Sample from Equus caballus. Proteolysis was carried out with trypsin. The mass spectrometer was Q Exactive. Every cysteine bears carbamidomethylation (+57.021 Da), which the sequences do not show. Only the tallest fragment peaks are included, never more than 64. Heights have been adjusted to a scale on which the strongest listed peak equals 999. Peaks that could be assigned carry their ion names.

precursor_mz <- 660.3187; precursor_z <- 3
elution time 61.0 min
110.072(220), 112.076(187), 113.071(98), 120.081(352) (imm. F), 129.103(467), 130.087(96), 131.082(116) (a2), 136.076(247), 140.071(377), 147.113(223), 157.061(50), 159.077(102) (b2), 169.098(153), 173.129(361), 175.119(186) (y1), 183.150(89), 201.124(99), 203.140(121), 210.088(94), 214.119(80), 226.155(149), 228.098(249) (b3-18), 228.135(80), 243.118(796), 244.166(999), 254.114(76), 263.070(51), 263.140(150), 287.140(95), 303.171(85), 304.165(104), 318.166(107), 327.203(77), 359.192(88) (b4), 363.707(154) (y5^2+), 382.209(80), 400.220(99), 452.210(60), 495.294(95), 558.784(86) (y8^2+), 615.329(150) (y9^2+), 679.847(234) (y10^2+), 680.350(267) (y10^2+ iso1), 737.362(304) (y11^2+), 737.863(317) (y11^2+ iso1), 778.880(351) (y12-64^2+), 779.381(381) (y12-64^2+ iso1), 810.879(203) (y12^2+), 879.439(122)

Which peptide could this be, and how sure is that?
ASSIM(ox)DELFQDRFFTR (firm)